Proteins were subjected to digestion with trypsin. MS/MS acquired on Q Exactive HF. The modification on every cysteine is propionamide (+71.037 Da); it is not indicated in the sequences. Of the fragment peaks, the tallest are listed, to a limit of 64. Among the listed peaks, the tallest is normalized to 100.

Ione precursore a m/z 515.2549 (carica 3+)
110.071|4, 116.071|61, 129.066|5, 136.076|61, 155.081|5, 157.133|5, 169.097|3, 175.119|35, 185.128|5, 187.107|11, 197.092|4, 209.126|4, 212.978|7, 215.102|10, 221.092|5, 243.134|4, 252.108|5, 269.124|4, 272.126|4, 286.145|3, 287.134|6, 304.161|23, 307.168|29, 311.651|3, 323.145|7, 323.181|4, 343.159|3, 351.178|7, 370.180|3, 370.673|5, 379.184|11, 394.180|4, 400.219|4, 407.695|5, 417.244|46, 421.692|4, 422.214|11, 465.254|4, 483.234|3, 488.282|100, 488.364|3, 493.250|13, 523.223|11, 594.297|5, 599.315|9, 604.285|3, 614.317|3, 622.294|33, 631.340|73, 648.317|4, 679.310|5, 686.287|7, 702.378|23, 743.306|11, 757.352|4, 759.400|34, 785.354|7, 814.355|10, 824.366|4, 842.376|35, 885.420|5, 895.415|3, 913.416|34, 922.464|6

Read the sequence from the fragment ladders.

In neutral form, the 3+ precursor at m/z 515.2549 has a mass of 1542.743 Da.

Start at 19.018 (water plus a proton) and follow the y series from the C-terminus:
y1 175.119: +156.101 = R
y2 304.161: +129.042 = E
y3 417.244: +113.083 = L/I
y4 488.282: +71.038 = A
y5 631.340: +143.058 = E(+14.02)
y6 702.378: +71.038 = A
y7 759.400: +57.022 = G
y8 922.464: +163.064 = Y
From the last y ion to the whole peptide (MH+): 621.29 = residues not identified by this step

Series: b; read from: N-terminus; start: a proton (1.007):
b 351.178: +350.171 = residues not identified by this step
b 422.214: +71.036 = A
b 493.250: +71.036 = A
b 622.294: +129.044 = E
b 785.354: +163.060 = Y
b 842.376: +57.022 = G
b 913.416: +71.040 = A

These singly charged ions give only part of the sequence: <gap 350.171>AAEYGAE[+14.0157]ALER. L stands for leucine or isoleucine, which have the same mass.

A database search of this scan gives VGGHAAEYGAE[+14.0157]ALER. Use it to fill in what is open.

Gap 350.171 -> VGGH (350.170)
Total: 1542.743 Da calculated, 1542.743 Da from the precursor.

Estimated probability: 90%
Peak annotations:
175.119 y1 +R
304.161 y2 +E
417.244 y3 +L
209.126 y3++
488.282 y4 +A
631.340 y5 +E[+14.0157]
702.378 y6 +A
759.400 y7 +G
922.464 y8 +Y
351.178 b4
422.214 b5 +A
493.250 b6 +A
622.294 b7 +E
311.651 b7++
785.354 b8 +Y
842.376 b9 +G
421.692 b9++
913.416 b10 +A
287.134 y2-NH3
400.219 y3-NH3
614.317 y5-NH3
307.168 y5-H2O++
604.285 b7-H2O
824.366 b9-H2O
323.181 a4
465.254 a6
594.297 a7
885.420 a10
129.066 GA internal
157.133 AL-CO internal
185.128 AL internal
187.107 AE[+14.0157]-CO internal
197.092 AE[+14.0157]-H2O internal
215.102 AE[+14.0157] internal
221.092 YG internal
243.134 LE internal
252.108 GGH internal
272.126 AAE internal
323.145 GGHA internal
343.159 GAE[+14.0157]A internal
110.071 Imm-H
136.076 Imm-Y